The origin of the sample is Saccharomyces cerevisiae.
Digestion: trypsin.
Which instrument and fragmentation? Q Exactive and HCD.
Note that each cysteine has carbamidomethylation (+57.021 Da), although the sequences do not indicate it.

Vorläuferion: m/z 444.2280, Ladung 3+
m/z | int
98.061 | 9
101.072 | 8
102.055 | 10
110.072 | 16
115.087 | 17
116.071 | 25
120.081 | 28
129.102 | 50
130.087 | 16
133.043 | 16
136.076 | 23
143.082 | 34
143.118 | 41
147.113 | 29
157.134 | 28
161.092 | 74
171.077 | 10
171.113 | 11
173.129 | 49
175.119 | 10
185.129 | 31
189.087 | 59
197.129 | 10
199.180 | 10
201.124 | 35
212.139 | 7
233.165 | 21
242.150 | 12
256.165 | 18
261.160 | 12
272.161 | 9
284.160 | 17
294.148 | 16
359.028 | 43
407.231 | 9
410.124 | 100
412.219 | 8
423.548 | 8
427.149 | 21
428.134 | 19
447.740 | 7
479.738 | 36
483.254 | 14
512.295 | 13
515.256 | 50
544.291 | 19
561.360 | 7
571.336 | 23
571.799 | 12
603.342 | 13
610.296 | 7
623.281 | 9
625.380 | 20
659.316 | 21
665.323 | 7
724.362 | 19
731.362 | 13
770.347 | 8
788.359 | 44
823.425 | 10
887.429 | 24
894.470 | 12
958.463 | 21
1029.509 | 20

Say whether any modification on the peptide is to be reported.
Yes. To be listed: oxidation on M11.

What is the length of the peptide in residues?
Peptide length = 12 residues.

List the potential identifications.
TSIAAVEDHIM[+15.9949]K
How sure: 99%

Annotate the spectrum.
147.113 y1, 294.148 y2, 407.231 y3, 544.291 y4, 659.316 y5, 788.359 y6, 887.429 y7, 958.463 y8, 479.738 y8(2+), 1029.509 y9, 515.256 y9(2+), 571.799 y10(2+), 189.087 b2, 129.102 y1-18, 130.087 y1-17, 724.362 y6-64, 770.347 y6-18, 894.470 y8-64, 447.740 y8-64(2+), 483.254 y9-64(2+), 171.077 b2-18, 284.160 b3-18, 161.092 a2, 242.150 internal-AAV, 256.165 internal-IAA, 272.161 internal-SIA, 102.055 imm. E, 110.072 imm. H

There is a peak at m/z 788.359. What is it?
The ion y6 accounts for m/z 788.359: the last 6 residues (EDHIMK), charge 1+.

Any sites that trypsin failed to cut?
Count: 0.

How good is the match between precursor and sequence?
By calculation the m/z is 444.2272, which means an error of +1.7 ppm.

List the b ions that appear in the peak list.
b2.